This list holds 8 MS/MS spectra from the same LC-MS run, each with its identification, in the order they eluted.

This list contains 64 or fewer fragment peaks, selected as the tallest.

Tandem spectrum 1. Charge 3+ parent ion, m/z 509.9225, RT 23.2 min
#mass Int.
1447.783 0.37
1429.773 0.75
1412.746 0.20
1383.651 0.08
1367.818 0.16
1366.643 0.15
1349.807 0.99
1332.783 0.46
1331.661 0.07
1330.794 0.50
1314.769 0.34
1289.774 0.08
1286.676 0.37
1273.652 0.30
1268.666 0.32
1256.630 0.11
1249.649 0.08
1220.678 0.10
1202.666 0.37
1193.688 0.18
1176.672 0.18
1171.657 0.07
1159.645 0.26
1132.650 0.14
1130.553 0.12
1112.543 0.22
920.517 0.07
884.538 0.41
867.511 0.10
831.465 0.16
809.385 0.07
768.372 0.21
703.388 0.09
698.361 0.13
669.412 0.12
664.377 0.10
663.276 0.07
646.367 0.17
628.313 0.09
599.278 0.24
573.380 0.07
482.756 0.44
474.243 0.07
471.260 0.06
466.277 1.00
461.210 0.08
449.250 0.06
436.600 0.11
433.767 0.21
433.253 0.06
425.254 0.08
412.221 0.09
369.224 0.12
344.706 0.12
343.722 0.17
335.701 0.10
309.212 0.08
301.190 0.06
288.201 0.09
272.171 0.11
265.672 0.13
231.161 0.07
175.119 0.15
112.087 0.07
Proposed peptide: [TMTpro]-RRS[Phospho]PT[Phospho]PPPR
Posterior probability: 0.99
PTMs: a TMTpro tag on the N-terminus, phosphorylation on S3 and phosphorylation on T5; Calculated mass: 1526.7445 Da; Precursor error: +0.8 ppm; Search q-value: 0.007
Peak annotations: 175.12 (y1 +R); 272.17 (y2 +P); 369.22 (y3 +P); 466.28 (y4 +P); 231.16 (b1^2 +[TMTpro]-R); 309.21 (b2^2 +R); 449.25 (y4-17); 646.37 (y6-98); 343.72 (b3-98^2); 482.76 (b5-98^2); 112.09 (immonium R-17)

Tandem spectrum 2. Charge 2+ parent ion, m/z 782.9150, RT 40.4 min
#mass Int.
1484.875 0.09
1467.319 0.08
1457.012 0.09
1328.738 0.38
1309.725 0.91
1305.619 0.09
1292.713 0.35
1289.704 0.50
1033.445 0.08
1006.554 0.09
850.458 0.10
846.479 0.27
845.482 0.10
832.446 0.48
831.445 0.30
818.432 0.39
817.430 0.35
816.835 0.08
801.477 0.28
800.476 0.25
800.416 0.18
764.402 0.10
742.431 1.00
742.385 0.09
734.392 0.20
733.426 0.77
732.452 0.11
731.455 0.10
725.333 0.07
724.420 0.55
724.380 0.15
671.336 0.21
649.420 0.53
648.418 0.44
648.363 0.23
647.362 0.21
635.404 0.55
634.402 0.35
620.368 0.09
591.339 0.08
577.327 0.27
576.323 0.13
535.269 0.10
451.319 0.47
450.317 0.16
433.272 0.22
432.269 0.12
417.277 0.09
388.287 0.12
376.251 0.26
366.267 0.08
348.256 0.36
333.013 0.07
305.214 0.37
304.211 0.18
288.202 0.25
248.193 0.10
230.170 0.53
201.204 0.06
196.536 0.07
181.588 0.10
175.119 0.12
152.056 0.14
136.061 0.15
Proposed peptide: [TMTpro]-ASNAST[Phospho]PTK[TMTpro]
Posterior probability: 0.85
Close rivals: [TMTpro]-ASNAS[Phospho]TPTK[TMTpro] (prob. 0.10)
These differ only in where the modification sits.
PTMs: a TMTpro tag on the N-terminus, phosphorylation on T6 and a TMTpro tag on K9; Calculated mass: 1563.8155 Da; Precursor error: -0.0 ppm
Peak annotations (best match): 451.32 (y1 +K[TMTpro]); 649.42 (y3 +PT); 376.25 (b1 +[TMTpro]-A); 577.33 (b3 +SN); 648.36 (b4 +A); 732.45 (y4-98); 818.43 (b6-98); 348.26 (a1); 620.37 (a4); 305.21 (cleaved tag)

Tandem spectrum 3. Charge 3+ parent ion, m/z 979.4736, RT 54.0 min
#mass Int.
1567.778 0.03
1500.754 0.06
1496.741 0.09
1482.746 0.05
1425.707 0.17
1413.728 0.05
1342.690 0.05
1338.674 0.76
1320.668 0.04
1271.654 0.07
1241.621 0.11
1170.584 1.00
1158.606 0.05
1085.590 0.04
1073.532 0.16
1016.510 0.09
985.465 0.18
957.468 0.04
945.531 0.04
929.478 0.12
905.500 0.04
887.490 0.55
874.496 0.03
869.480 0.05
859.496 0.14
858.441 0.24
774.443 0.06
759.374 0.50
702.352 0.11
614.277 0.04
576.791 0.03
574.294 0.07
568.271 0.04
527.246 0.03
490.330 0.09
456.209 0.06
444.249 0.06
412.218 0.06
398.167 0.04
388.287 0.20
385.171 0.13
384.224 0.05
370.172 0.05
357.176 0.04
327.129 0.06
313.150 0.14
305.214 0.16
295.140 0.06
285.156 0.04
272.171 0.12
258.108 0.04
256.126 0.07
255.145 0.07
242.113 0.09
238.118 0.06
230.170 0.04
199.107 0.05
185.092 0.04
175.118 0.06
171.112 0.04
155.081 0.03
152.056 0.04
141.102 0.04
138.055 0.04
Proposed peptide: [Acetyl]-ASGS[Phospho]AGK[TMTpro]PTGEAASPAPGSAVGGASSQPR
Posterior probability: 0.95
PTMs: acetylation on the N-terminus, phosphorylation on S4 and a TMTpro tag on K7; Calculated mass: 2935.3997 Da; Precursor error: -0.3 ppm; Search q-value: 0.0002
Peak annotations: 175.12 (y1 +R); 272.17 (y2 +P); 574.29 (y5 +SSQ); 702.35 (y7 +GA); 759.37 (y8 +G); 858.44 (y9 +V); 929.48 (y10 +A); 1016.51 (y11 +S); 1073.53 (y12 +G); 1170.58 (y13 +P); 1241.62 (y14 +A); 1338.67 (y15 +P); 1425.71 (y16 +S); 1496.74 (y17 +A); 1567.78 (y18 +A); 258.11 (b3 +[Acetyl]-ASG); 985.47 (b7); 255.15 (y2-17); 576.79 (y13-18^2); 1320.67 (y15-18); 327.13 (b4-98); 398.17 (b5-98); 887.49 (b7-98); 444.25 (b7-98^2); 1085.59 (b9-98); 1271.65 (b11-98); 1342.69 (b12-98); 1413.73 (b13-98); 1500.75 (b14-98); 957.47 (a7); 155.08 (int PG); 171.11 (int AV); 185.09 (int SP); 199.11 (int PT); 238.12 (int PTG-18); 242.11 (int PGS); 256.13 (int PTG); 285.16 (int AVGG); 295.14 (int SQP-18); 313.15 (int SQP); 385.17 (int PTGE); 412.22 (int PGSAV); 456.21 (int PTGEA); 490.33 (int GK[TMTpro]); 527.25 (int PTGEAA); 305.21 (cleaved tag)

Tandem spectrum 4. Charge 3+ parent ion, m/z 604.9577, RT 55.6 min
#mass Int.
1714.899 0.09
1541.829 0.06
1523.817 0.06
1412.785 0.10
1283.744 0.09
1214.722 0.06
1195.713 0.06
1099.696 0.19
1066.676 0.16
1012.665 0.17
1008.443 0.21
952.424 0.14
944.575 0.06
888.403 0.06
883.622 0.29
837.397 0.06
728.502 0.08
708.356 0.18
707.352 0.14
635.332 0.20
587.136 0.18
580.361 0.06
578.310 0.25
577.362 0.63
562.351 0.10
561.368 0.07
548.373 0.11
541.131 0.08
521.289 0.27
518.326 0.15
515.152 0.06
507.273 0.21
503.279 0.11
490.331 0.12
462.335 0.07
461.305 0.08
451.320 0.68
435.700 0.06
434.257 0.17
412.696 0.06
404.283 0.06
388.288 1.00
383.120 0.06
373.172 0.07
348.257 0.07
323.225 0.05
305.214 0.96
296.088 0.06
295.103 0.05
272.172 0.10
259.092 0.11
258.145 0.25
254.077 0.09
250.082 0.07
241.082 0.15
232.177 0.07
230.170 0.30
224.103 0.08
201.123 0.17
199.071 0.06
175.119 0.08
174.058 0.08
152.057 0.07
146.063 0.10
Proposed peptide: [Acetyl]-MEES[Phospho]DSEK[TMTpro]K[TMTpro]
Posterior probability: 0.95
PTMs: acetylation on the N-terminus, phosphorylation on S4, a TMTpro tag on K8 and a TMTpro tag on K9; Calculated mass: 1811.8509 Da; Precursor error: +0.2 ppm; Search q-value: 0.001
Peak annotations: 451.32 (y1 +K[TMTpro]); 883.62 (y2 +K[TMTpro]); 1012.67 (y3 +E); 1099.70 (y4 +S); 1214.72 (y5 +D); 174.06 (b1 +[Acetyl]-M); 1283.74 (y6-98); 1412.79 (y7-98); 1541.83 (y8-98); 146.06 (a1); 305.21 (cleaved tag)

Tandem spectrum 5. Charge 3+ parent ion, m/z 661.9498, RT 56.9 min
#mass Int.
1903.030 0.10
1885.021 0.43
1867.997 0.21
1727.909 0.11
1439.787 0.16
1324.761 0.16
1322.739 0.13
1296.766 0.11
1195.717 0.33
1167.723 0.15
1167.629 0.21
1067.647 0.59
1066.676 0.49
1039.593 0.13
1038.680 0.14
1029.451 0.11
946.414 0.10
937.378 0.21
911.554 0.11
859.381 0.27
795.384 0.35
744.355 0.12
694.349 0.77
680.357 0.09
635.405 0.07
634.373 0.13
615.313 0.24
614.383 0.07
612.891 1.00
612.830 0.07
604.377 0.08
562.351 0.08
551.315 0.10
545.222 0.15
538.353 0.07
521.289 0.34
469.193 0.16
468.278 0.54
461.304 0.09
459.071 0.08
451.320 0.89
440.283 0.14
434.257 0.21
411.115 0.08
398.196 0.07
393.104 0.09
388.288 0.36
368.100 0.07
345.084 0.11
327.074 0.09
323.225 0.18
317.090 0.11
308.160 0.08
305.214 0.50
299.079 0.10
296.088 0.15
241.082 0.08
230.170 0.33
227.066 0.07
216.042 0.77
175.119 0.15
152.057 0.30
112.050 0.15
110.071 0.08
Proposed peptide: [TMTpro]-YM[Oxidation]EDSTY[Phospho]Y[Phospho]K[TMTpro]
Posterior probability: 0.98
PTMs: a TMTpro tag on the N-terminus, oxidation on M2, phosphorylation on Y7, phosphorylation on Y8 and a TMTpro tag on K9; Calculated mass: 1982.8271 Da; Precursor error: +0.2 ppm; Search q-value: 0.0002
Peak annotations: 451.32 (y1 +K[TMTpro]); 694.35 (y2 +Y[Phospho]); 937.38 (y3 +Y[Phospho]); 469.19 (y3^2); 468.28 (b1 +[TMTpro]-Y); 615.31 (b2 +M[Oxidation]); 744.36 (b3 +E); 859.38 (b4 +D); 946.41 (b5 +S); 551.32 (b2-64); 680.36 (b3-64); 795.38 (b4-64); 1029.45 (b6-18); 440.28 (a1); 216.04 (immonium Y(ph)); 305.21 (cleaved tag)

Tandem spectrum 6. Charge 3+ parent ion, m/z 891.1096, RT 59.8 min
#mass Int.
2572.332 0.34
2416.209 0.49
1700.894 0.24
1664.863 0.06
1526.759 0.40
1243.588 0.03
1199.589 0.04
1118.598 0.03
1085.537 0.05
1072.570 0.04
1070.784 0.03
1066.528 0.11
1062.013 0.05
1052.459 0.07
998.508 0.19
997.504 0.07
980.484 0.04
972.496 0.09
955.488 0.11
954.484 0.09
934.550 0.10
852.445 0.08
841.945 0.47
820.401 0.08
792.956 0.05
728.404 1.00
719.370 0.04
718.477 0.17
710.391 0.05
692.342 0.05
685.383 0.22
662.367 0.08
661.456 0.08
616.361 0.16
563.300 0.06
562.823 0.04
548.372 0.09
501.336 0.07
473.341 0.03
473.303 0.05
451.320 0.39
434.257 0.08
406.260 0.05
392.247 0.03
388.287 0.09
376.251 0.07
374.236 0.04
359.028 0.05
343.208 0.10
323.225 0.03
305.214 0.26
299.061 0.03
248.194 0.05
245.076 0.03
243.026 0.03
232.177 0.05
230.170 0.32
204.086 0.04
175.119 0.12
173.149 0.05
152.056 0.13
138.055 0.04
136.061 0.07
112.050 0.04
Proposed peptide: [TMTpro]-EEEK[TMTpro]ES[Phospho]DSDSEGPIK[TMTpro]
Posterior probability: 0.85
Close rivals: [TMTpro]-EEEK[TMTpro]ESDS[Phospho]DSEGPIK[TMTpro] (prob. 0.10)
These differ only in where the modification sits.
PTMs: a TMTpro tag on the N-terminus, a TMTpro tag on K4, phosphorylation on S6 and a TMTpro tag on K15; Calculated mass: 2670.3095 Da; Precursor error: -0.9 ppm
Peak annotations (best match): 451.32 (y1 +K[TMTpro]); 661.46 (y3 +PI); 718.48 (y4 +G); 934.55 (y6 +SE); 434.26 (b1 +[TMTpro]-E); 563.30 (b2 +E); 692.34 (b3 +E); 562.82 (b4^2 +K[TMTpro]); 1118.60 (y8-18); 719.37 (b7-98^2); 820.40 (b9-98^2); 1062.01 (b14-98^2); 406.26 (a1); 305.21 (cleaved tag)

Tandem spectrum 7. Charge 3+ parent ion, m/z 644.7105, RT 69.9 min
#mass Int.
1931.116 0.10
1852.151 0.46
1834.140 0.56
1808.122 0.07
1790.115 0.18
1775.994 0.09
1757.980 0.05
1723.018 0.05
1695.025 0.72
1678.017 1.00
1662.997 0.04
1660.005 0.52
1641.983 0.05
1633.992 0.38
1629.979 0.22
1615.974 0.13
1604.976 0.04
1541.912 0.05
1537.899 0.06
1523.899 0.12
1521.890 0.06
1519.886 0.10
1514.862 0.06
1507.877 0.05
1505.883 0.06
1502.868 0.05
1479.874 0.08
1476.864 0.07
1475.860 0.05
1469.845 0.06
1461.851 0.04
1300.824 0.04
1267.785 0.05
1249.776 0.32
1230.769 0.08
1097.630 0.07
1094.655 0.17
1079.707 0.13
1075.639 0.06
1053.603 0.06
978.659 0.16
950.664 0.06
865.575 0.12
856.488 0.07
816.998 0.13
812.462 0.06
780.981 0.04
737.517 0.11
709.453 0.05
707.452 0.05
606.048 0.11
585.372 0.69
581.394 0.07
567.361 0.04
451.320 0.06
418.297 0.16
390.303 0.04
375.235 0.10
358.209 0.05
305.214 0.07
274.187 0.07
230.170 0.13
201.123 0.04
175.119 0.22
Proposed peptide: [TMTpro]-K[TMTpro]QITTS[Phospho]PITVR
Posterior probability: 0.90
Close rivals: [TMTpro]-K[TMTpro]QITT[Phospho]SPITVR (prob. 0.05)
These differ only in where the modification sits.
PTMs: a TMTpro tag on the N-terminus, a TMTpro tag on K1 and phosphorylation on S6; Calculated mass: 1931.1102 Da; Precursor error: -0.3 ppm
Peak annotations (best match): 175.12 (y1 +R); 274.19 (y2 +V); 375.24 (y3 +T); 585.37 (y5 +PI); 737.52 (b1 +[TMTpro]-K[TMTpro]); 865.58 (b2 +Q); 978.66 (b3 +I); 1079.71 (b4 +T); 358.21 (y3-17); 567.36 (y5-18); 856.49 (y8-98); 1097.63 (y10-98); 1249.78 (b6-98); 780.98 (b9-98^2); 950.66 (a3); 305.21 (cleaved tag)

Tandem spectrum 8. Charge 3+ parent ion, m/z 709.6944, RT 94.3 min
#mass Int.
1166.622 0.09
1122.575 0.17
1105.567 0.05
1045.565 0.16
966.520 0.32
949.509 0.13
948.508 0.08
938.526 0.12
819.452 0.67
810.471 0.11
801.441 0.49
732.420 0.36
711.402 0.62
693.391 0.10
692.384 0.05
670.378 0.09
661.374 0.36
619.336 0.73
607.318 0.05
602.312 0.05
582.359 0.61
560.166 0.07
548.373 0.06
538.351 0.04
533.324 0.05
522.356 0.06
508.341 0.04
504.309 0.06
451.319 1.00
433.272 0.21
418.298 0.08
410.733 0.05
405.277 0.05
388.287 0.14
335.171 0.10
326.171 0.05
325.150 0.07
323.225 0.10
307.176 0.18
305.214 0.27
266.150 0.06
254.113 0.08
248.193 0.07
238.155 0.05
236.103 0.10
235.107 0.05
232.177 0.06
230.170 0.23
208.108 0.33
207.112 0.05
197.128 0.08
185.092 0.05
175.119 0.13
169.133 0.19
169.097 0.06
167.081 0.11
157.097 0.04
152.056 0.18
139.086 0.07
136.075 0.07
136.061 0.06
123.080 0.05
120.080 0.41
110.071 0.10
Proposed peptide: [TMTpro]-QADLSFSS[Phospho]PVEMK[TMTpro]
Posterior probability: 0.85
Close rivals: [TMTpro]-QADLSFS[Phospho]SPVEMK[TMTpro] (prob. 0.15)
These differ only in where the modification sits.
PTMs: a TMTpro tag on the N-terminus, phosphorylation on S8 and a TMTpro tag on K13; Calculated mass: 2126.0616 Da; Precursor error: -0.1 ppm
Peak annotations (best match): 451.32 (y1 +K[TMTpro]); 582.36 (y2 +M); 711.40 (y3 +E); 810.47 (y4 +V); 433.27 (b1 +[TMTpro]-Q); 504.31 (b2 +A); 619.34 (b3 +D); 732.42 (b4 +L); 819.45 (b5 +S); 966.52 (b6 +F); 693.39 (y3-18); 602.31 (b3-17); 801.44 (b5-18); 948.51 (b6-18); 1122.58 (b8-98); 405.28 (a1); 938.53 (a6); 169.13 (int PV-28); 197.13 (int PV); 207.11 (int SF-28); 235.11 (int SF); 326.17 (int PVE); 120.08 (immonium F); 305.21 (cleaved tag)

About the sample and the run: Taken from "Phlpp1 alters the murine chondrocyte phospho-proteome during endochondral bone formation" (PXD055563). The sample was sourced from Mus musculus. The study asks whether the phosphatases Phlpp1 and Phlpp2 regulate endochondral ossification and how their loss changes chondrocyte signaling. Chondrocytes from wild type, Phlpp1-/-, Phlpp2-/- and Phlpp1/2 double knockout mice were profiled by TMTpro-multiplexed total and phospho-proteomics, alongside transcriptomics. Sample conditions: material: chondrocytes; extract: phosphopeptide enriched (Fe-NTA); fraction: 09. The protease here was trypsin. MS used: Orbitrap Fusion Lumos.